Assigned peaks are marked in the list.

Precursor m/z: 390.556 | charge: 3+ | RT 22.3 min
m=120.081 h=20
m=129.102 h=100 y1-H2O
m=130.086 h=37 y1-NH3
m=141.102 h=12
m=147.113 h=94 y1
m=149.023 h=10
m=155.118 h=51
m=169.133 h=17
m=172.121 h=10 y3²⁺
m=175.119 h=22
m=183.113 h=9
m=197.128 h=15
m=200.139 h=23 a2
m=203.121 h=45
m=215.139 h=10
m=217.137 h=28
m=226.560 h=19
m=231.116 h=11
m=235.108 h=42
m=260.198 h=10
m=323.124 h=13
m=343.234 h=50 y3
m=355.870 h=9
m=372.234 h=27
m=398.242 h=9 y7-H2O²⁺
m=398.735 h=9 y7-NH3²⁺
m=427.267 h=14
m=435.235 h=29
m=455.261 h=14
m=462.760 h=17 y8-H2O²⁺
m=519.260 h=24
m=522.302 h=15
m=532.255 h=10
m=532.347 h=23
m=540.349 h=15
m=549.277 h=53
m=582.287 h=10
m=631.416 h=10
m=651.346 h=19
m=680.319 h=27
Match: NLEQDKVPVK (tentative, 60%)
Observed mass: 1168.646 Da

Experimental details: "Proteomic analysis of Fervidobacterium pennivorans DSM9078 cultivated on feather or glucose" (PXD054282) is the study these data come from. Sample source (organism): Fervidobacterium pennivorans DSM 9078. Sample conditions: strain: DSM 9078; genome: CP003260. Digestion was done with trypsin. These spectra were measured on Orbitrap Exploris 480.